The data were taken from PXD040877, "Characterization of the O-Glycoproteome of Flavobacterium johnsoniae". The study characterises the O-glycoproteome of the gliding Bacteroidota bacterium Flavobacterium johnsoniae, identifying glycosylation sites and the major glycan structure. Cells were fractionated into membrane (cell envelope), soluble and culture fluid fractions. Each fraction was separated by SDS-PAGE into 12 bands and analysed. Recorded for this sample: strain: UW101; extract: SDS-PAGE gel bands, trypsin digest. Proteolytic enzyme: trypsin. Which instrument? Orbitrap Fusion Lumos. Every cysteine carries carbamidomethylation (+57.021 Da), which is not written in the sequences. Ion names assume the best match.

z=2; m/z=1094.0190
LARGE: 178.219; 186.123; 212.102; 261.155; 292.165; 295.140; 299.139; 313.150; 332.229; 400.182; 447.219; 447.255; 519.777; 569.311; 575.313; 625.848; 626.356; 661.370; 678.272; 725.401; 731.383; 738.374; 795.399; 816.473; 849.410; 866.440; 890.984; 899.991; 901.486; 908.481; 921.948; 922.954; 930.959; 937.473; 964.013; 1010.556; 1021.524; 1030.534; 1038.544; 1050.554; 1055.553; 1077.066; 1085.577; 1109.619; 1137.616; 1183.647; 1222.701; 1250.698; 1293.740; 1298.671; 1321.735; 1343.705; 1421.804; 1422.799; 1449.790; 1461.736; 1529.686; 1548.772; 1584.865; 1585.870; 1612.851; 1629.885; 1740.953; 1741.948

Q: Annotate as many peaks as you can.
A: 332.229 (y3 +GKK); 447.255 (y4 +D); 795.399 (y7 +NSF); 908.481 (y8 +I); 1055.553 (y9 +F); 1183.647 (y10 +K); 1298.671 (y11 +D); 1461.736 (y12 +Y); 1548.772 (y13 +S); 930.959 (y16(2+) +PNT); 921.948 (y16-H2O(2+)); 299.139 (a2); 295.140 (int(PNT-H2O)); 313.150 (int(PNT)); 400.182 (int(PNTS)); 678.272 (int(PNTSYD))

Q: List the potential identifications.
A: YYPNTSYDKFINSFDGKK
Certainty: 99%
Could also be: n/a